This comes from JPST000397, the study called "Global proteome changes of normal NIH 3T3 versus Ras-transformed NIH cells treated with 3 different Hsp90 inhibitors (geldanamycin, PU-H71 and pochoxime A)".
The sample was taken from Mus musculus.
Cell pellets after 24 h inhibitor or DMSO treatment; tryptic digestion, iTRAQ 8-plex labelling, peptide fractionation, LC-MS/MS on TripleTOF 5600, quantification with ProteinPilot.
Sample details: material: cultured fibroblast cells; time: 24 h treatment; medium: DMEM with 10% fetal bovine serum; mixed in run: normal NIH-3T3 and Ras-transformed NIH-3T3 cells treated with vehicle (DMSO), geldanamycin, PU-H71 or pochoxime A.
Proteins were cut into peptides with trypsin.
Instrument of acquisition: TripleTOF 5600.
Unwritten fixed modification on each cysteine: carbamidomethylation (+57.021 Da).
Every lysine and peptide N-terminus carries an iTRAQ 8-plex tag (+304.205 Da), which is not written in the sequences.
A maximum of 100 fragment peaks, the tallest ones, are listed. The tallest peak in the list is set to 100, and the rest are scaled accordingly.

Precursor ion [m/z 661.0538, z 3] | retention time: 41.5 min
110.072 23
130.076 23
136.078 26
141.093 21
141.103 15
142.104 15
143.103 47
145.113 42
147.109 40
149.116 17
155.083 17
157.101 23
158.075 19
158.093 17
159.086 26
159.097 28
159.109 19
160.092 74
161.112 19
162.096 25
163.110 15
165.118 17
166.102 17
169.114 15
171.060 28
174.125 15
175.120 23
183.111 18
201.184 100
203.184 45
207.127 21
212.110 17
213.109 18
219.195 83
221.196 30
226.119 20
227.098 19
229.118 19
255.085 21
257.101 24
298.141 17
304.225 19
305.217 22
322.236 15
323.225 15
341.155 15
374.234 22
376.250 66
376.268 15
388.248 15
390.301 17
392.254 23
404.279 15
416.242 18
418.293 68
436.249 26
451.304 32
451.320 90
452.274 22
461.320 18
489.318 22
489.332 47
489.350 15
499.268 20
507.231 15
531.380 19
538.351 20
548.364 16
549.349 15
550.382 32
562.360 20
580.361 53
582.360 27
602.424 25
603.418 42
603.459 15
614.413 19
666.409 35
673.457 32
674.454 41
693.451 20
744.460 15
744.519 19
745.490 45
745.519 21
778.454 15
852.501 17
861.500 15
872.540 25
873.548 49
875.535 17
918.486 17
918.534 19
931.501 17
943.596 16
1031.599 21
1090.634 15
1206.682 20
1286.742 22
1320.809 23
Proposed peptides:
* ILTLESMNPQVK 90%
Chemical formula: C74[13C]14H153N21[15N]2O25S
Mass error: -7.2 ppm
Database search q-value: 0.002
Protein's organism: Mus musculus
Neutral mass: 1980.140 Da
Residues the ladder does not order: T3-L4, E5-N8, P9-Q10
Peak assignments: 451.320 (y1); 418.293 (b1); 550.382 (y2); 745.519 (b4); 1206.682 (b8); 614.413 (b3-H2O); 531.380 (b2); 390.301 (a1); 388.248 (y4(2+))